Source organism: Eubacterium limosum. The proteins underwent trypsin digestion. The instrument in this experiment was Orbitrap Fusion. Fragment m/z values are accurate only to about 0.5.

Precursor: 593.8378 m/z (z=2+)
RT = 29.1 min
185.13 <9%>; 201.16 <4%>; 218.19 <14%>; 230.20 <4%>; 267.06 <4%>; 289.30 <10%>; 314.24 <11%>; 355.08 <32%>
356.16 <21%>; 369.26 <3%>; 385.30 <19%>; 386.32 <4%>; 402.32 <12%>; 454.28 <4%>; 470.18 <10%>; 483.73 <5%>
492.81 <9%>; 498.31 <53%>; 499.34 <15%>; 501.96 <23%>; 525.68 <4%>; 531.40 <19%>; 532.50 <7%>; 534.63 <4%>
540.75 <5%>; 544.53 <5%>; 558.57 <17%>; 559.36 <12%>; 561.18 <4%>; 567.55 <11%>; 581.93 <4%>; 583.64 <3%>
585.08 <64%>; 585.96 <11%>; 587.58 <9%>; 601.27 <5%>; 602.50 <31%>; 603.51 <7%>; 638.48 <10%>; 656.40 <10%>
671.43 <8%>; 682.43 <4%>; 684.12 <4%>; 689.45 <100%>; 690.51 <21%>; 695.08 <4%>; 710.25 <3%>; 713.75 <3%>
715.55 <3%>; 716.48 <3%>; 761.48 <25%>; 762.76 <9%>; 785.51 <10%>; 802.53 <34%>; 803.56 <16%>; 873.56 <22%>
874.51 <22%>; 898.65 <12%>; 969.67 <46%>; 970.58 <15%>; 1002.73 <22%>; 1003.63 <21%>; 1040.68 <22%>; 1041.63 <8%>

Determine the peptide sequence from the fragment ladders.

The precursor at m/z 593.8378, charge 2+, has a neutral mass of 1185.661 Da.

Stepping through the y ions from the C-terminus, beginning from water plus a proton (19.018):
y2 218.19: +199.17 = a gap consistent with A + K/Q
y3 289.30: +71.11 = A
y4 402.32: +113.02 = L/I
y5 531.40: +129.08 = E
y6 602.50: +71.10 = A
y7 689.45: +86.95 = S
y8 802.53: +113.08 = L/I
y9 873.56: +71.03 = A
y10 1002.73: +129.17 = E
Delta mass, final y ion to intact peptide (MH+): 183.94 = a gap consistent with A + L/I, or P + S

Reading from the N-terminal end, the b series starts at a proton (1.007):
b2 185.13: +184.12 = a gap consistent with A + L/I, or P + S
b3 314.24: +129.11 = E
b4 385.30: +71.06 = A
b5 498.31: +113.01 = L/I
b7 656.40: +158.09 = a gap consistent with A + S, or G + T
b8 785.51: +129.11 = E
b9 898.65: +113.14 = L/I
b10 969.67: +71.02 = A
b11 1040.68: +71.01 = A
Difference between MH+ less water and the last b ion: 127.98 = K/Q

What the steps support is <gap 184.12>EALSAELAA(K/Q); they leave the rest open. L = Leu or Ile.

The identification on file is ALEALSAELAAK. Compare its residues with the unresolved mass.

184.12: AL, 184.121 by calculation
Whole peptide: calculated 1185.661 Da, measured 1185.661.

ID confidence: 99%
Fragment ions: 218.19 [y2]; 289.30 [y3]; 402.32 [y4]; 531.40 [y5]; 602.50 [y6]; 689.45 [y7]; 802.53 [y8]; 873.56 [y9]; 1002.73 [y10]; 501.96 [y10^2]; 558.57 [y11^2]; 185.13 [b2]; 314.24 [b3]; 385.30 [b4]; 498.31 [b5]; 656.40 [b7]; 785.51 [b8]; 898.65 [b9]; 969.67 [b10]; 1040.68 [b11]; 201.16 [y2-17]; 671.43 [y7-18]; 638.48 [b7-18]; 585.08 [p-18^2]; 386.32 [b4 M+1]; 499.34 [b5 M+1]; 532.50 [y5 M+1]; 603.51 [y6 M+1]; 690.51 [y7 M+1]; 803.56 [y8 M+1]; 970.58 [b10 M+1]; 1041.63 [b11 M+1]